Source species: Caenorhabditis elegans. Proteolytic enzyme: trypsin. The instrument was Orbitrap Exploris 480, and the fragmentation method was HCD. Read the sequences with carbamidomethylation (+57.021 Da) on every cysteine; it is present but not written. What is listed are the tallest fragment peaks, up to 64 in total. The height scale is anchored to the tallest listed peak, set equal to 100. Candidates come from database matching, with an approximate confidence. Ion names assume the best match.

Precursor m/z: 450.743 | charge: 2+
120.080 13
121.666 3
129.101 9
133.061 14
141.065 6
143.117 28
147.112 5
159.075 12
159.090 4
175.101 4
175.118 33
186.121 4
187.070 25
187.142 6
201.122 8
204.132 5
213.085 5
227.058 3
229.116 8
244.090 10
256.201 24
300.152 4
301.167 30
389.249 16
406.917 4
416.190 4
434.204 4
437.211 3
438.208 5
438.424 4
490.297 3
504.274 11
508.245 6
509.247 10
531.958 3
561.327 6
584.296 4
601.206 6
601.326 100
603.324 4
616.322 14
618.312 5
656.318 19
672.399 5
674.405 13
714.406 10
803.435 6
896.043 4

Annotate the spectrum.
* 175.118 = y1 +R
* 389.249 = y3 +LT
* 504.274 = y4 +D
* 601.326 = y5 +P
* 301.167 = y5++
* 714.406 = y6 +I
* 187.070 = b2 +GE
* 300.152 = b3 +I
* 584.296 = y5-NH3
* 159.075 = a2
* 201.122 = internal DL-CO
* 213.085 = internal PD
* 229.116 = internal DL

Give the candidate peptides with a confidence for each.
GEIPDLTR (98%)

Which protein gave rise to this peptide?
Phosphatidylinositol-binding clathrin assembly protein unc-11 (unc-11, Q9XZI6), residues 279 to 286.